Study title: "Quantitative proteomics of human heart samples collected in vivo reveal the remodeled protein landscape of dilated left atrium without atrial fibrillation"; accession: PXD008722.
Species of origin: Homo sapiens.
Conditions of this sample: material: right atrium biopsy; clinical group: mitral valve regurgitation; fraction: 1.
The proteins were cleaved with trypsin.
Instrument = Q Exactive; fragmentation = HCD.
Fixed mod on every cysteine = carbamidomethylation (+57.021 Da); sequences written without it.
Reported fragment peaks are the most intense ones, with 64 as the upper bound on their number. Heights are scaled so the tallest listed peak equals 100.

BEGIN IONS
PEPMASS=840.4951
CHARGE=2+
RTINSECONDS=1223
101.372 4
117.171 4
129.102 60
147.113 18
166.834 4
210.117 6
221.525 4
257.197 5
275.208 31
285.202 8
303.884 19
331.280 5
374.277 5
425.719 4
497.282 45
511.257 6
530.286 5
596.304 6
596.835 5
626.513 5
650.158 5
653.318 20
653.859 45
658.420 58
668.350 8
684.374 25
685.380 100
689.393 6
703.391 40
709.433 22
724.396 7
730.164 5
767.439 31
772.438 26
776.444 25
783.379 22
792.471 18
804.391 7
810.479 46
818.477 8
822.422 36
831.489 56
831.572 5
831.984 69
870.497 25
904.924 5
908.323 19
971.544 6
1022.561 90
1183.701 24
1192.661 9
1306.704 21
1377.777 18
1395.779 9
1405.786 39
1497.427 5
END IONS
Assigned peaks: 147.113 = y1+ | 275.208 = y2+ | 374.277 = y3+ | 658.420 = y6+ | 870.497 = y8+ | 971.544 = y9+ | 1183.701 = y11+ | 1395.779 = y13+ | 285.202 = b2+ | 497.282 = b4+ | 709.433 = b6+ | 810.479 = b7+ | 1022.561 = b9+ | 1192.661 = b11+ | 596.835 = b11++ | 1306.704 = b12+ | 653.859 = b12++ | 1405.786 = b13+ | 703.391 = b13++ | 767.439 = b14++ | 129.102 = y1-H2O+ | 257.197 = y2-H2O+ | 1377.777 = y13-H2O+ | 689.393 = y13-H2O++ | 792.471 = b7-H2O+ | 831.489 = precursor-H2O++ | 831.984 = precursor-NH3++ | 596.304 = internal-PN(+0.98)GLNV
Sequence: RKPDIVTPN(+0.98)GLNVKK
ID confidence: 99%
Modified residues: deamidation on N9
Formula: C74H130N22O22
Precursor mass error: +1.6 ppm
Bonds covered: 9 of 14
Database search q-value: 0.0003
Observed mass: 1678.976 Da